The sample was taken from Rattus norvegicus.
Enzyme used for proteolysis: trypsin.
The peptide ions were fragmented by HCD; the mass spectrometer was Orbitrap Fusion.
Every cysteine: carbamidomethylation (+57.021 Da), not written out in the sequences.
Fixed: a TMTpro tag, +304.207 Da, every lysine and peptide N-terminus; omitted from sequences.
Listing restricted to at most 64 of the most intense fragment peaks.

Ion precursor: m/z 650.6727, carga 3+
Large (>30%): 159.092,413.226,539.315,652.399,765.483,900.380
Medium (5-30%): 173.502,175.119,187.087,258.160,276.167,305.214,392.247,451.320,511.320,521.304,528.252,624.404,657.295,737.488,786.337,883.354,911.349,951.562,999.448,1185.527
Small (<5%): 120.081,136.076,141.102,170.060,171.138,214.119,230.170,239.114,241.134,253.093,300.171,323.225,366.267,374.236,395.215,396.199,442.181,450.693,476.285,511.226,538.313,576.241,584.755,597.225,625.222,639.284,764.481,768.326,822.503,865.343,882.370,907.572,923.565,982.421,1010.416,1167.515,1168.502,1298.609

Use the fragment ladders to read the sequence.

The precursor is at m/z 650.6727, its charge is 3+, and its neutral mass is 1948.996 Da.

For the y series, read from the C-terminus and start from water plus a proton (19.018):
y1 175.119: +156.101 = R
y2 276.167: +101.048 = T
y3 413.226: +137.059 = H
y4 528.252: +115.026 = D
y5 657.295: +129.043 = E
y6 786.337: +129.042 = E
y7 900.380: +114.043 = N
y8 999.448: +99.068 = V
y9 1185.527: +186.079 = W
y10 1298.609: +113.082 = L/I
Delta mass, final y ion to intact peptide (MH+): 651.39 = an unread stretch

b ladder as read from the N-terminus, with a proton (1.007) as the base:
b1 392.247: +391.240 = S with the terminal +304.21
b2 539.315: +147.068 = F
b3 652.399: +113.084 = L/I
b4 765.483: +113.084 = L/I
b5 951.562: +186.079 = W

The sequence assigned to this spectrum is SFLIWVNEEDHTR, and its computed mass is 1948.997 Da. The mass differences alone cannot distinguish L from I.

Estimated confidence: firm, 99%
Assignments: 652.399 [b3], 159.092 [imm. W], 765.483 [b4], 539.315 [b2], 413.226 [y3], 900.380 [y7], 999.448 [y8], 392.247 [b1], 175.119 [y1], 1185.527 [y9], 624.404 [a3], 657.295 [y5], 883.354 [y7-NH3], 511.320 [a2], 528.252 [y4], 276.167 [y2], 737.488 [a4], 786.337 [y6], 521.304 [b2-H2O], 305.214 [whole tag], 951.562 [b5], 982.421 [y8-NH3], 120.081 [imm. F], 768.326 [y6-H2O], 396.199 [y3-NH3], 882.370 [y7-H2O], 395.215 [y3-H2O], 1168.502 [y9-NH3], 450.693 [y7++], 923.565 [a5], 639.284 [y5-H2O], 239.114 [internal HT], 584.755 [y9-NH3++], 300.171 [internal IW], 1298.609 [y10], 253.093 [internal DH], 442.181 [y7-NH3++], 511.226 [y4-NH3], 1167.515 [y9-H2O], 214.119 [internal VN]